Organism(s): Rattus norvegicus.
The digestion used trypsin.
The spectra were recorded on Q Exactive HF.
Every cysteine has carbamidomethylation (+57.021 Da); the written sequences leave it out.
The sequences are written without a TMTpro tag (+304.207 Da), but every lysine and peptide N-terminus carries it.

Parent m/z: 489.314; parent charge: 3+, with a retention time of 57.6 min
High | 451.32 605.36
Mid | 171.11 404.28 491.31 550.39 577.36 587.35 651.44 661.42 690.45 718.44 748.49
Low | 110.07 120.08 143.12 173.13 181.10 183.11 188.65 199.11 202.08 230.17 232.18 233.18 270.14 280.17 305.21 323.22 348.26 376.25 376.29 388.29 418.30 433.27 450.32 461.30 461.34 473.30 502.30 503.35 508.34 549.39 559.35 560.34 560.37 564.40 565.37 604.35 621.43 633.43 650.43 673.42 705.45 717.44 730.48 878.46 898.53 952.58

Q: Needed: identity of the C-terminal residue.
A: Lysine, i.e. K.

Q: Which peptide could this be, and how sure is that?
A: VSNLPTVK (99%)

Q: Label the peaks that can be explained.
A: 451.32 [y1+], 550.39 [y2+], 651.44 [y3+], 748.49 [y4+], 404.28 [b1+], 491.31 [b2+], 605.36 [b3+], 718.44 [b4+], 633.43 [y3-H2O+], 730.48 [y4-H2O+], 473.30 [b2-H2O+], 587.35 [b3-H2O+], 898.53 [b6-H2O+], 376.29 [a1+], 577.36 [a3+], 690.45 [a4+], 171.11 [internal PT-CO], 181.10 [internal PT-H2O], 199.11 [internal PT], 202.08 [internal SN], 305.21 [tag ion]

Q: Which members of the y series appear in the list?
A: y1, y2, y3 and y4.

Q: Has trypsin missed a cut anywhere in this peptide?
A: No missed cleavages.

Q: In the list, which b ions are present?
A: b1, b2, b3 and b4.